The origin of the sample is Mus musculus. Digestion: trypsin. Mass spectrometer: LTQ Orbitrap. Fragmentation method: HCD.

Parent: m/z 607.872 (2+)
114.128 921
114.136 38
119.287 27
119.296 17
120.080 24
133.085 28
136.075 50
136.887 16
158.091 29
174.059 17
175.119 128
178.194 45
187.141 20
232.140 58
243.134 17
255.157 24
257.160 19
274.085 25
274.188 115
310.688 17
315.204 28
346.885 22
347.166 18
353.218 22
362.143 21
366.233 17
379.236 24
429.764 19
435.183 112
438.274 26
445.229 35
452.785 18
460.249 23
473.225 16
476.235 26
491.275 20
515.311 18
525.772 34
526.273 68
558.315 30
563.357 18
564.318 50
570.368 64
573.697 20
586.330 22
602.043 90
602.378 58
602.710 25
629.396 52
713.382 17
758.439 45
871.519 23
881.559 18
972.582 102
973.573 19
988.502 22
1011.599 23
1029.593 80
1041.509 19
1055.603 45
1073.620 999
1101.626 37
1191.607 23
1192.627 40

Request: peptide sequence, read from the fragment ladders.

The neutral mass calculated from the precursor m/z 607.872 and charge 2+ is 1213.729 Da.

y series | from C-terminus | start H2O + H+ (19.018):
y1 175.119: +156.101 = R
y2 274.188: +99.069 = V
y? 629.396: +355.208 = an unread stretch
y? 758.439: +129.043 = E
y? 871.519: +113.080 = L/I
y? 972.582: +101.063 = T
y? 1073.620: +101.038 = T
Last y ion to MH+: 141.12 = L/I with the terminal +28.03

These steps get as far as (+28.03)-LTTLE{355.208}VR, leaving the gaps open. Read L as L or I.

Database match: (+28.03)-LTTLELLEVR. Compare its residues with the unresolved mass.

LLE accounts for the 355.208 gap (calc. 355.211).
The peptide's calculated mass is 1213.728 Da.

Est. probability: 0.90
Explained peaks: y9 = 1073.62, a1 = 114.13, y1 = 175.12, y2 = 274.19, y8 = 972.58, y5 = 629.40, y9-H2O = 1055.60, y6 = 758.44, int(TTLE) = 445.23, y1-NH3 = 158.09, y5++ = 315.20, y7 = 871.52, y2-NH3 = 257.16, int(LE) = 243.13